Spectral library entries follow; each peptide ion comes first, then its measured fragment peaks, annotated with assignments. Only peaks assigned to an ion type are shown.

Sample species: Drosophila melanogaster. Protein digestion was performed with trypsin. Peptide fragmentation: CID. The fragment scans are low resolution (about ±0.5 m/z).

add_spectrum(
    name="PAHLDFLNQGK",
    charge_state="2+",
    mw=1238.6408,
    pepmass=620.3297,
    mz=np.array([536.38, 611.65, 934.81, 534.47, 706.55, 935.75, 572.13, 306.07, 535.54, 506.35, 429.24, 559.59]),
    intensity=np.array([1.00, 0.52, 0.37, 0.26, 0.26, 0.21, 0.17, 0.13, 0.08, 0.07, 0.07, 0.05]),
    ann=["y9++", "precursor-H2O++", "y8", "b5", "y6", "y8 iso1", "y10++", "b3", "b5 iso1", "a5", "y4-NH3", "y5"]
)
Match confidence: almost certain